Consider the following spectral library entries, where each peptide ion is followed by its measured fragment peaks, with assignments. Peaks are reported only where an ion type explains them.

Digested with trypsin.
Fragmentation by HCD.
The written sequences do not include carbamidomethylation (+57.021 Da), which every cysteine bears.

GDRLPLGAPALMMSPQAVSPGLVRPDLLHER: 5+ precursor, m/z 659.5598
1. peak 226.118 I=91.0 int(PQ)
2. peak 229.118 I=6.4 int(DL)
3. peak 240.134 I=8.5 int(APA)
4. peak 242.113 I=6.8 int(SPG)
5. peak 245.130 I=11.4 int(LM)
6. peak 258.144 I=6.5 int(AVS)
7. peak 268.165 I=23.2 int(PLG)
8. peak 282.181 I=40.7 int(PAL)
9. peak 295.140 I=11.4 int(SPQ-H2O)
10. peak 297.156 I=47.6 int(PQA)
11. peak 299.169 I=5.8 int(QAV)
12. peak 304.162 I=11.7 y2
13. peak 313.151 I=13.3 int(SPQ)
14. peak 329.156 I=13.0 b3
15. peak 339.202 I=13.9 int(PLGA)
16. peak 350.123 I=5.4 int(MMS)
17. peak 355.200 I=9.3 b7²⁺
18. peak 384.188 I=13.2 int(SPQA)
19. peak 390.722 I=12.4 b8²⁺
20. peak 396.224 I=8.8 int(PQAV)
21. peak 413.221 I=11.8 int(PALM)
22. peak 424.195 I=7.4 y3-NH3
23. peak 439.249 I=26.0 b9²⁺
24. peak 441.221 I=13.7 y3
25. peak 442.236 I=13.8 b4
26. peak 467.938 I=25.7 y12³⁺
27. peak 474.764 I=21.6 b10²⁺
28. peak 483.254 I=8.3 int(PQAVS)
29. peak 518.287 I=7.3 y8²⁺
30. peak 531.308 I=12.3 b11²⁺
31. peak 567.820 I=9.4 y9²⁺
32. peak 596.827 I=6.7 b12²⁺
33. peak 624.372 I=13.0 y10²⁺
34. peak 628.691 I=8.7 y17³⁺
35. peak 631.294 I=8.8 int(PALMMS)
36. peak 652.371 I=12.6 b6
37. peak 652.877 I=36.0 y11²⁺
38. peak 667.388 I=56.3 y5
39. peak 692.894 I=18.0 y12-NH3²⁺
40. peak 701.402 I=90.9 y12²⁺
41. peak 709.400 I=27.3 b7
42. peak 736.414 I=17.6 y13-NH3²⁺
43. peak 744.918 I=100.0 y13²⁺
44. peak 752.440 I=47.8 a8
45. peak 780.437 I=82.1 b8
46. peak 794.455 I=59.3 y14²⁺
47. peak 821.463 I=8.6 y15-NH3²⁺
48. peak 829.969 I=98.3 y15²⁺
49. peak 861.454 I=5.9 y7-H2O
50. peak 879.469 I=22.7 y7
51. peak 884.988 I=8.7 y16-H2O²⁺
52. peak 885.492 I=30.1 y16-NH3²⁺
53. peak 893.998 I=31.6 y16²⁺
54. peak 920.535 I=15.4 a10
55. peak 942.520 I=26.1 y17²⁺
56. peak 948.528 I=25.9 b10
57. peak 986.040 I=16.7 y18²⁺
58. peak 1018.533 I=5.4 y8-NH3
59. peak 1051.558 I=6.3 y19²⁺
60. peak 1061.615 I=23.9 b11
61. peak 1164.650 I=6.3 a12
62. peak 1192.649 I=14.1 b12
63. peak 1287.719 I=8.6 y11-NH3
64. peak 1471.786 I=5.6 y13-NH3
Match probability: 99%

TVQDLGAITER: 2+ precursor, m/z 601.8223
1. peak 84.045 I=19.6 immonium E-H2O
2. peak 86.097 I=100.0 immonium L/I
3. peak 101.071 I=21.3 immonium Q
4. peak 102.055 I=4.5 immonium E
5. peak 112.087 I=5.4 immonium R-NH3
6. peak 157.108 I=1.5 y1-H2O
7. peak 158.092 I=5.2 y1-NH3
8. peak 173.128 I=58.5 a2
9. peak 175.119 I=23.4 y1
10. peak 183.112 I=1.8 b2-H2O
11. peak 201.123 I=15.5 b2
12. peak 242.150 I=3.4 int(LGA)
13. peak 286.139 I=3.1 int(DLG)
14. peak 287.136 I=2.6 y2-NH3
15. peak 304.162 I=2.1 y2
16. peak 312.154 I=1.4 b3-NH3
17. peak 329.182 I=2.1 b3
18. peak 357.177 I=3.8 int(QDL)
19. peak 388.183 I=5.1 y3-NH3
20. peak 405.212 I=3.9 y3
21. peak 492.760 I=1.3 y9-H2O²⁺
22. peak 501.266 I=1.4 y4-NH3
23. peak 518.291 I=3.2 y4
24. peak 589.327 I=2.5 y5
25. peak 646.352 I=11.4 y6
26. peak 759.436 I=10.1 y7
27. peak 874.460 I=4.8 y8
28. peak 985.498 I=1.3 y9-NH3
29. peak 1002.523 I=4.2 y9
Match probability: 99%